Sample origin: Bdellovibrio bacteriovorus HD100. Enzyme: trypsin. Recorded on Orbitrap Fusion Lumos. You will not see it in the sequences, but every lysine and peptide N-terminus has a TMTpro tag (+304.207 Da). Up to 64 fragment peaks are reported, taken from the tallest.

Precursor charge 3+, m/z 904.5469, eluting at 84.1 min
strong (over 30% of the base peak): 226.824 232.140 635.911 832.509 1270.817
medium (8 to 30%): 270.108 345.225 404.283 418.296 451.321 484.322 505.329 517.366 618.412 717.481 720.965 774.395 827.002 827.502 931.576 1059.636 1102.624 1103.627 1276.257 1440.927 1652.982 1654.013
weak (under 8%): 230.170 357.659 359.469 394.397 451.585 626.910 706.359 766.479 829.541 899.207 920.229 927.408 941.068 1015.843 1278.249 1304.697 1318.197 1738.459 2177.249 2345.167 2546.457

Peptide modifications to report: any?
No reportable modification.

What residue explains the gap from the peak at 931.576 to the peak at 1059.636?
The separation is 128.060, consistent with glutamine (Q) at residue mass 128.059.

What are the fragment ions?
m/z 484.322: y4
m/z 1270.817: y9
m/z 635.911: y9^2
m/z 1440.927: y11 +GL
m/z 720.965: y11^2
m/z 1652.982: y13 +PD
m/z 827.002: y13^2
m/z 404.283: b1 +V
m/z 505.329: b2 +T
m/z 618.412: b3 +I
m/z 717.481: b4 +V
m/z 832.509: b5 +D
m/z 931.576: b6 +V
m/z 1059.636: b7 +Q
m/z 626.910: y9-H2O^2
m/z 270.108: internal PDG
m/z 827.502: y13^2+i

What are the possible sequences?
VTIVDVQPDGLPGLSKPLVR
Confidence: high, 99%

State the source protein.
Fibronectin type-III domain-containing protein (Bd3028, Q6MIW7), residues 295 to 314.

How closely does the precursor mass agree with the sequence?
With a calculated m/z of 904.5487, the error comes to -2.0 ppm.

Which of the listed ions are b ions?
b1, b2, b3, b4, b5, b6 and b7.